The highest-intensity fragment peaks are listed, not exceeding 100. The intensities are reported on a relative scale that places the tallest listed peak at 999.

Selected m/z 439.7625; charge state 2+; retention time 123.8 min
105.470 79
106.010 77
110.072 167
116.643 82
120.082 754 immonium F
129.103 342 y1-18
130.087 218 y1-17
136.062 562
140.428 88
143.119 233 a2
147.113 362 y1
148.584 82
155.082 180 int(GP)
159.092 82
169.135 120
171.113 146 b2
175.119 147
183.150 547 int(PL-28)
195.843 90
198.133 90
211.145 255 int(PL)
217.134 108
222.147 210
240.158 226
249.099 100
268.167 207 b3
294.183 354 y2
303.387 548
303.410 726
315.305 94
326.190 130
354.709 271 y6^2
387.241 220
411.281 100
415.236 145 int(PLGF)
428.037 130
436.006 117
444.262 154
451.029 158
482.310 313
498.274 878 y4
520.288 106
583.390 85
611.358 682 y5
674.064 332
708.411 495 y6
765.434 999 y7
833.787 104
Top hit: LGPLGFFK
Probability: 99%
Elemental formula: C45H67N9O9
Precursor mass error: +4.9 ppm
Intensity explained: 56%
Backbone bonds with an ion: 6 of 7
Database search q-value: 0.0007
From protein: BcDNA.GH02431 (Dic1, Q9Y166)
Species: Drosophila melanogaster

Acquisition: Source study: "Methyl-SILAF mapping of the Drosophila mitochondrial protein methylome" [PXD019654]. The sample derives from Drosophila melanogaster. The proteins underwent trypsin digestion. The fragmentation method was HCD.